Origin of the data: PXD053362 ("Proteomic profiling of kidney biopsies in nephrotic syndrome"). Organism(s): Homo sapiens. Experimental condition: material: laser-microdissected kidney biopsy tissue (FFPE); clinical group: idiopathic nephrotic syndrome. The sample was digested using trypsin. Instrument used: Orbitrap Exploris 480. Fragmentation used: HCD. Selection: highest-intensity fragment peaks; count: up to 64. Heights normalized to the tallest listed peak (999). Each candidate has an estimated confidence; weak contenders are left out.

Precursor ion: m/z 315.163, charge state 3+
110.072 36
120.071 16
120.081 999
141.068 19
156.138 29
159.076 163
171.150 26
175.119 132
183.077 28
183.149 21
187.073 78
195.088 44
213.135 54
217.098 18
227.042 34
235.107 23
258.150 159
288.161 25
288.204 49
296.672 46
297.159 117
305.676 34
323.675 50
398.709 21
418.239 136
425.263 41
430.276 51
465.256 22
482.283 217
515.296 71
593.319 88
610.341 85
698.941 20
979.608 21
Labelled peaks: 175.12: y1 | 288.20: y2 | 425.26: y3 | 213.14: y3(2+) | 482.28: y4 | 610.34: y5 | 305.68: y5(2+) | 398.71: y7(2+) | 465.26: y4-17 | 593.32: y5-17 | 297.16: y5-17(2+) | 235.11: a2 | 159.08: int. DA-28 | 187.07: int. DA | 195.09: int. GH | 110.07: imm(H) | 120.08: imm(F)
Sequence: FDAQGHLR
ID confidence: secure
Could also be: none close
Monoisotopic mass: 942.4672 Da | Cleavages seen: 6 of 7 | Species: Homo sapiens | Measured neutral mass: 942.467 Da | Residues whose order the peaks leave open: D2-A3